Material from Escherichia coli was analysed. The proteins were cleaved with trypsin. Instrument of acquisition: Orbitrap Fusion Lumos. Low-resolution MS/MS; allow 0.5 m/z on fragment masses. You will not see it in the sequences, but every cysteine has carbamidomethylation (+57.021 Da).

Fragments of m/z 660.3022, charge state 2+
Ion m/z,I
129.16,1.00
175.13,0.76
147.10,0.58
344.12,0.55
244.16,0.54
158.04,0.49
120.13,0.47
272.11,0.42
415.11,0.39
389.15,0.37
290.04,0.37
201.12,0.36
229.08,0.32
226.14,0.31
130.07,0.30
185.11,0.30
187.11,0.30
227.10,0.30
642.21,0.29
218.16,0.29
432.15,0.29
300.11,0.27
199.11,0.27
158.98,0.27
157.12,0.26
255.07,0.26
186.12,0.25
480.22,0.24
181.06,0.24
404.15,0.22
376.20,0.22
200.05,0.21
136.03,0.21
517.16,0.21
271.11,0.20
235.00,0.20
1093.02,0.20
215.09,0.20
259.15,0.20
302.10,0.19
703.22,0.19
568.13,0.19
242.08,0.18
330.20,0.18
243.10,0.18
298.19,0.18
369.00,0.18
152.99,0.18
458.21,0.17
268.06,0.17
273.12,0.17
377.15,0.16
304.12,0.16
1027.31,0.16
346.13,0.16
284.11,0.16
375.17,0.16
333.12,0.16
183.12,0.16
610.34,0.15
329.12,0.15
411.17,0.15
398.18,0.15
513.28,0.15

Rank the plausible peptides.
1) ECVPMADLAGEK, almost certain

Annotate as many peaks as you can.
y_1 +K	147.10
y_3 +GE	333.12
y_4 +A	404.15
y_5 +L	517.16
y_7 +AD	703.22
b_2 +EC	290.04
b_3 +V	389.15
y_1-18	129.16
y_2-17	259.15
b_2-18	272.11
a_4	458.21

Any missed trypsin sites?
There are none.

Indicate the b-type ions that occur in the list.
b2 and b3.

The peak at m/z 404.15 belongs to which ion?
The ion y_4 gives the peak at m/z 404.15; it corresponds to the last 4 residues (AGEK), charge 1+.